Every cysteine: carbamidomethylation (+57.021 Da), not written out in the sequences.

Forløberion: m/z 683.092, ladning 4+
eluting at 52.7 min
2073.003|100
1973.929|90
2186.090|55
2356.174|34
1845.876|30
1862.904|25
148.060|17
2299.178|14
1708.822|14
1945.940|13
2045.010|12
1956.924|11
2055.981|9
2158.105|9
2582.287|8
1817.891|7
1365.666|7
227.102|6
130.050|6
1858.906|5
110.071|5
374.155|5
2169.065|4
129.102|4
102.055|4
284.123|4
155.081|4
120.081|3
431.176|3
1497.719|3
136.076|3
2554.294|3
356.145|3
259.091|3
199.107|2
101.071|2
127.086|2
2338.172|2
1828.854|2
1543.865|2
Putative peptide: DQGEERPRLWVMPNHQVLLGPEE - 90%
Modified residues: none
Share of listed intensity explained: 91%
Cleavages seen: 9 of 22
Source protein: Proline-rich acidic protein 1 (PRAP1, Q96NZ9)
Position in protein: 120-142
Residues the ladder does not order: D1-M12, P13-N14, P21-E22
Matched peaks: 101.071 is imm. Q; 102.055 is imm. E; 110.071 is imm. H; 127.086 is internal GP-CO; 130.050 is y1-H2O; 148.060 is y1; 155.081 is internal GP; 199.107 is internal PE-CO; 227.102 is internal PE; 259.091 is y2-H2O; 284.123 is internal GPE; 356.145 is y3-H2O; 374.155 is y3; 431.176 is y4; 1497.719 is b12; 1708.822 is b14; 1817.891 is a15; 1828.854 is b15-NH3; 1845.876 is b15; 1945.940 is a16; 1956.924 is b16-NH3; 1973.929 is b16; 2045.010 is a17; 2055.981 is b17-NH3; 2073.003 is b17; 2158.105 is a18; 2169.065 is b18-NH3; 2186.090 is b18; 2299.178 is b19; 2338.172 is b20-H2O; 2356.174 is b20; 2554.294 is a22; 2582.287 is b22

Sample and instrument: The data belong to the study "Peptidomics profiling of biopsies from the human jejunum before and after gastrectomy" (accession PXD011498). organism=Homo sapiens. Recorded for this sample: material: jejunum biopsy tissue; extract: peptides, guanidine HCl homogenate, acetonitrile precipitation, HLB solid phase extraction, reduced and alkylated. Data were acquired on peptides that had not been treated with a protease. Mass spectrometer used: Q Exactive.